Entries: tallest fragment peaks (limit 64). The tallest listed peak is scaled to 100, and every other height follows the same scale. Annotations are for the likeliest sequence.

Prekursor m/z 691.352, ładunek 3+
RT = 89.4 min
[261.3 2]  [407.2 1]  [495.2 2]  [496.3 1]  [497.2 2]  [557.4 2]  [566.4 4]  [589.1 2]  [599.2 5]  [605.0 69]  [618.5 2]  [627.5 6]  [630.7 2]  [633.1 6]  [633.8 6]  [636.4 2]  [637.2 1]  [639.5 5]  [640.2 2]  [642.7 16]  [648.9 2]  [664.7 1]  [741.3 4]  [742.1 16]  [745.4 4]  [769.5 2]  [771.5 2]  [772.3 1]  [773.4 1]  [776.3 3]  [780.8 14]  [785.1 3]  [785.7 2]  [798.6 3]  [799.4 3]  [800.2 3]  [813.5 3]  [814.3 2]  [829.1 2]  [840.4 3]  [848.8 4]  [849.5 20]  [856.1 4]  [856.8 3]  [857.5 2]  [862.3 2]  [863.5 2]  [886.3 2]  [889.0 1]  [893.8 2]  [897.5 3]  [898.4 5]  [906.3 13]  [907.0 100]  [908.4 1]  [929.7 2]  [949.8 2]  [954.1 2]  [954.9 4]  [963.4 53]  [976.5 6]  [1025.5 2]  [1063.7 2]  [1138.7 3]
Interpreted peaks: 599.2: b5, 769.5: b7 +AV, 840.4: b8 +A, 639.5: b12++, 785.1: b15++ +GFS, 813.5: b16++ +G, 906.3: b18++ +AD, 605.0: b18+++, 963.4: b19++ +L, 642.7: b19+++
Peptide: DVDLRAVAKATHGFSGADLE (99%)
Formula: C89H142N26O31
Calculated mass: 2071.0334 Da
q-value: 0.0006

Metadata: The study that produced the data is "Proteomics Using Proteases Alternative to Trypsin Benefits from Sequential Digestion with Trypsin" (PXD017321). The sample derives from Schizosaccharomyces pombe OY26. Conditions of this sample: strain: oy26; material: whole cell lysate; extract: in-gel digest with GluC. For digestion, Glu-C was used. The spectra come from LTQ Orbitrap Elite, and fragmentation was by CID. MS2 resolution: low (0.5 m/z tolerance).